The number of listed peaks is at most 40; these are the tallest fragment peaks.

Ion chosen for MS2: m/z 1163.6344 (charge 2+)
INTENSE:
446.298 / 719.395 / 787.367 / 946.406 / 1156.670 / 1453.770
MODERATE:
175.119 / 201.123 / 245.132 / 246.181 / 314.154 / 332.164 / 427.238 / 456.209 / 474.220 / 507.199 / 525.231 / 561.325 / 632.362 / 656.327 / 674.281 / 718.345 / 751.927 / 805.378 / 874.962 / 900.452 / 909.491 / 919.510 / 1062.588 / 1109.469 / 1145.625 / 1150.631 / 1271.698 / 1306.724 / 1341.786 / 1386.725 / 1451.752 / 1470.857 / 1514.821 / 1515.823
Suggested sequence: TTPSVVNIKDN(deam)GEVVVGEIAKR [90%]
Modified residues: deamidation on N11; Molecular formula: C100H172N28O35; Calculated mass: 2325.2540 Da; Error: +0.1 ppm; Explained intensity: 15%; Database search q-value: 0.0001; Order not fixed by the main ion series: P3-I8, G12-K21
Ions assigned:
y1 175.119
y20^2 1062.588
y11 1156.670
y12 1271.698
y13 1386.725
y14 1514.821
y14+i 1515.823

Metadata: Taxonomy: Fusobacterium nucleatum subsp. nucleatum ATCC 23726. Recorded for this sample: strain: ATCC 23726; material: cells; genome: NZ_CP028109.1. Proteolytic enzyme: trypsin. Fragmentation: HCD; instrument: Orbitrap Fusion.